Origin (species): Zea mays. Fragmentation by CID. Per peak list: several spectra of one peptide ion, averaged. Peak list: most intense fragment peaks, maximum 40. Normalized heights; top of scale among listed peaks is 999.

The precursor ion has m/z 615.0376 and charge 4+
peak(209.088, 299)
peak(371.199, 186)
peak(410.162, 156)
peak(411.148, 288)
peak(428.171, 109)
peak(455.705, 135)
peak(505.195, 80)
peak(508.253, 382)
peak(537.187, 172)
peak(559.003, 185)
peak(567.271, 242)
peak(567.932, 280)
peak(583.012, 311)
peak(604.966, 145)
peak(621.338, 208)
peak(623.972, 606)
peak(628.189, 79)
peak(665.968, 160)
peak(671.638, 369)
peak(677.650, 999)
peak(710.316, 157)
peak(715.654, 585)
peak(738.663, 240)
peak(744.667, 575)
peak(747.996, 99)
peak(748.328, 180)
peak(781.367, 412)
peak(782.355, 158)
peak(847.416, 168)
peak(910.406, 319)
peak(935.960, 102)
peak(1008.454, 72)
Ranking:
- QPSDC(cam)GLLREDYLEC(cam)LHHSK [0.99]
Formula: C103H161N31O35S2
Calculated monoisotopic mass: 2456.1213 Da
Matched intensity: 60%
Bond coverage: 12 of 19
Order taken from the database: L8-L13, H18-K20
Fragment annotation:
peak(209.088, 299) [b(2)-NH3]
peak(371.199, 186) [y(3)]
peak(410.162, 156) [b(4)-H2O]
peak(411.148, 288) [b(4)-NH3]
peak(428.171, 109) [b(4)]
peak(455.705, 135) [y(7)++]
peak(505.195, 80) [none]
peak(508.253, 382) [y(4)]
peak(537.187, 172) [none]
peak(559.003, 185) [none]
peak(567.271, 242) [y(13)+++]
peak(567.932, 280) [none]
peak(583.012, 311) [y(19)++++]
peak(604.966, 145) [y(14)+++]
peak(621.338, 208) [y(5)]
peak(623.972, 606) [y(15)+++]
peak(628.189, 79) [b(6)-NH3]
peak(665.968, 160) [none]
peak(671.638, 369) [none]
peak(677.650, 999) [none]
peak(710.316, 157) [none]
peak(715.654, 585) [y(17)+++]
peak(738.663, 240) [none]
peak(744.667, 575) [y(18)+++]
peak(747.996, 99) [none]
peak(748.328, 180) [none]
peak(781.367, 412) [y(6)]
peak(782.355, 158) [none]
peak(847.416, 168) [none]
peak(910.406, 319) [y(7)]
peak(935.960, 102) [none]
peak(1008.454, 72) [none]